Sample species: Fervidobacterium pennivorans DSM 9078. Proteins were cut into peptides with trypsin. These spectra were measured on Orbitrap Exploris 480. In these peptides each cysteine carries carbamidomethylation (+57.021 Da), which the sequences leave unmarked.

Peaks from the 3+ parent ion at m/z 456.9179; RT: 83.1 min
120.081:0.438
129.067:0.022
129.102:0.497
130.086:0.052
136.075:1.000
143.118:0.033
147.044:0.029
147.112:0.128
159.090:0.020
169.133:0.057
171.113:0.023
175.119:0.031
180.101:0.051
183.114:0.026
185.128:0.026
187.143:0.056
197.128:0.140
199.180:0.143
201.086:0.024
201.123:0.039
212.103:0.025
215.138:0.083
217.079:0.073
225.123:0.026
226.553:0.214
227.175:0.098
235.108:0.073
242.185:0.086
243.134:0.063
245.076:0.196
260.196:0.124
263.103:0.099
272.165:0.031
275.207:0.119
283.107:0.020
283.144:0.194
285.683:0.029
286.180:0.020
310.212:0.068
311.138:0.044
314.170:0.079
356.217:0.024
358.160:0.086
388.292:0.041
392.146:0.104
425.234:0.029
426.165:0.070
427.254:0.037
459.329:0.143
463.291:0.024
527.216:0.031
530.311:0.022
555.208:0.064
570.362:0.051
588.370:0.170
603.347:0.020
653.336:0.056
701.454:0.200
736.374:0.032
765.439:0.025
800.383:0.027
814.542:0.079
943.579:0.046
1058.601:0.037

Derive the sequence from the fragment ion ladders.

Neutral mass 1367.732 Da (precursor m/z 456.9179, 3+).

For the y series, read from the C-terminus and start from water plus a proton (19.018):
y1 147.112: +128.094 = K
y2 275.207: +128.095 = K
y3 388.292: +113.085 = L/I
y4 459.329: +71.037 = A
y5 588.370: +129.041 = E
y6 701.454: +113.084 = L/I
y7 814.542: +113.088 = L/I
y8 943.579: +129.037 = E
y9 1058.601: +115.022 = D
Delta mass, final y ion to intact peptide (MH+): 310.14 = a gap, perhaps F + Y

In the b series, reading runs from the N-terminus and begins at a proton (1.007):
b2 311.138: +310.131 = a gap, perhaps F + Y
b3 426.165: +115.027 = D
b4 555.208: +129.043 = E

Partial sequence: <gap 310.131>DELLEALKK. Each L may be isoleucine.

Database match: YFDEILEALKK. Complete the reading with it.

YF accounts for the 310.131 gap (calc. 310.132).
The whole peptide comes to 1367.734 Da, against 1367.732 measured.

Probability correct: 99%
Marked peaks: 147.112 [y1]; 275.207 [y2]; 388.292 [y3]; 459.329 [y4]; 588.370 [y5]; 701.454 [y6]; 814.542 [y7]; 943.579 [y8]; 1058.601 [y9]; 311.138 [b2]; 426.165 [b3]; 555.208 [b4]; 129.102 [y1-H2O]; 130.086 [y1-NH3]; 570.362 [y5-H2O]; 285.683 [y5-H2O²⁺]; 463.291 [y8-H2O²⁺]; 283.144 [a2]; 527.216 [a4]; 185.128 [internal AL]; 199.180 [internal IL-CO]; 201.086 [internal EA]; 215.138 [internal EI-CO]; 225.123 [internal EI-H2O]; 227.175 [internal IL]; 235.108 [internal FD-CO]; 242.185 [internal LK]; 243.134 [internal EI]; 245.076 [internal DE]; 263.103 [internal FD]; 314.170 [internal LEA]; 356.217 [internal EIL]; 358.160 [internal DEI]; 392.146 [internal FDE]; 427.254 [internal ILEA]; 120.081 [immonium F]; 136.075 [immonium Y]